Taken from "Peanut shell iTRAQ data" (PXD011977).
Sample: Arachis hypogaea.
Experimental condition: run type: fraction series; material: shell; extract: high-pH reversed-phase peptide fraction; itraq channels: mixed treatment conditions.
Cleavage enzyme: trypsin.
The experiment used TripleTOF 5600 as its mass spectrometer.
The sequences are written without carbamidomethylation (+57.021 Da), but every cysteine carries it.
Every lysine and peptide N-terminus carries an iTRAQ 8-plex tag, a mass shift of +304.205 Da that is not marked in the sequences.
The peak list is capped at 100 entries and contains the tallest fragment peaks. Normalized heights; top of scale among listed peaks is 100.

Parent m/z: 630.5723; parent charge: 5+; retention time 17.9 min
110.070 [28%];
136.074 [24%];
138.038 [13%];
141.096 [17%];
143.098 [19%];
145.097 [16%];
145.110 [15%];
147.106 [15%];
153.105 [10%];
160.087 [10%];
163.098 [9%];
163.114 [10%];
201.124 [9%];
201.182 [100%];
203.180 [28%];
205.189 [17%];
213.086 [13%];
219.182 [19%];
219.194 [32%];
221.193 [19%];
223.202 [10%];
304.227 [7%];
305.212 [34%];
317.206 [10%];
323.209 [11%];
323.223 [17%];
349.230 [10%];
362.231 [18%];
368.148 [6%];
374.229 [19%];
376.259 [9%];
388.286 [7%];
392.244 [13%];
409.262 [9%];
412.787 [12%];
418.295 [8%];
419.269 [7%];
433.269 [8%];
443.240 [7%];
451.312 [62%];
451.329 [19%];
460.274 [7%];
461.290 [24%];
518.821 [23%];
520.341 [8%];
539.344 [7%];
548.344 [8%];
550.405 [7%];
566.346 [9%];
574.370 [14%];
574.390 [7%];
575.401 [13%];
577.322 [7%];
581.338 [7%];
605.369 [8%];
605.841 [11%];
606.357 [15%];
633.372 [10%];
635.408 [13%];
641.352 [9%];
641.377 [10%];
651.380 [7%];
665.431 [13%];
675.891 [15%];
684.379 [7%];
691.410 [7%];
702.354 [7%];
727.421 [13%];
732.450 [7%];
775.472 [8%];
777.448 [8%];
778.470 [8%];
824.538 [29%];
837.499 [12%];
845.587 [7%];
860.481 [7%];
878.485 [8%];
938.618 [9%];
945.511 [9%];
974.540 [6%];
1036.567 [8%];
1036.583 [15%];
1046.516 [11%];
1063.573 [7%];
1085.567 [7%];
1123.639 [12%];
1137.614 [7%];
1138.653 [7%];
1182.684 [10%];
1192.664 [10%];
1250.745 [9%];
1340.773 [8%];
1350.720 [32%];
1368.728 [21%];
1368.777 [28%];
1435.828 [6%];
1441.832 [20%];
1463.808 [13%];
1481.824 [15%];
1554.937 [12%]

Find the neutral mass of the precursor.
From (m/z − 1.00728) × 5 we get 3147.825 Da.

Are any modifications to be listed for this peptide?
No, none.

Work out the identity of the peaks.
cleaved tag = 305.212, b1 = 392.244, y1 = 451.312, b4++ = 518.821, b6++ = 605.841, y6++ = 635.408, b7++ = 641.377, b8-H2O++ = 675.891, b2 = 824.538, y5 = 837.499, b5 = 1123.639, b6-H2O = 1192.664, b18-H2O++ = 1340.773, b8 = 1368.777, y8 = 1441.832, b9-H2O = 1463.808, b9 = 1481.824, y9 = 1554.937

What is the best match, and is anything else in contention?
SKPDSSASIILGDKGDTIK
Chance of being right: 0.99